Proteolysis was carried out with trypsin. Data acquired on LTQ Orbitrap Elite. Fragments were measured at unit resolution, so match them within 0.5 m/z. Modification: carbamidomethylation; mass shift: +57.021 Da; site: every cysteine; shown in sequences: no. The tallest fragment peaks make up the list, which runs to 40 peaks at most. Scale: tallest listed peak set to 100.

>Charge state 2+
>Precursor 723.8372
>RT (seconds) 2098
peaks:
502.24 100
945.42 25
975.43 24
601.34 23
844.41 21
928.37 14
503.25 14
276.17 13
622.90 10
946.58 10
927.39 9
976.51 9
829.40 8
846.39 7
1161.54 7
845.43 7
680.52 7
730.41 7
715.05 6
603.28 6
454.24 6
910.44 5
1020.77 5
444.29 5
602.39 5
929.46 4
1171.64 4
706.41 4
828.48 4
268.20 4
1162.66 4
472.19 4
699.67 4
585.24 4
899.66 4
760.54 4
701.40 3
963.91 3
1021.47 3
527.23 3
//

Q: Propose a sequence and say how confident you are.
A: SPTWMNEVPETR (0.99)

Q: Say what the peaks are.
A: y2 at 276.17, y4 at 502.24, y5 at 601.34, y6 at 730.41, y7 at 844.41, y8 at 975.43, y9 at 1161.54, y11^2 at 680.52, b4 at 472.19, b5 at 603.28, b7 at 846.39, b8 at 945.42, b10 at 1171.64, y10-H2O^2 at 622.90, b3-H2O at 268.20, b4-H2O at 454.24, b5-H2O at 585.24, b7-H2O at 828.48, b7-NH3 at 829.40, b8-H2O at 927.39, b8-NH3 at 928.37, a4 at 444.29, precursor-H2O^2 at 715.05, y4 isotope at 503.25, y5 isotope at 602.39, y7 isotope at 845.43, b8-NH3 isotope at 929.46, b8 isotope at 946.58, y8 isotope at 976.51, y9 isotope at 1162.66

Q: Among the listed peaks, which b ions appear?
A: b4, b5, b7, b8 and b10.

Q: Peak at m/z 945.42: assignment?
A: At m/z 945.42 the ion is b8, which denotes the first 8 residues (SPTWMNEV), charge 1+.

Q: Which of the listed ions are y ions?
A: y2, y4, y5, y6, y7, y8, y9 and y11.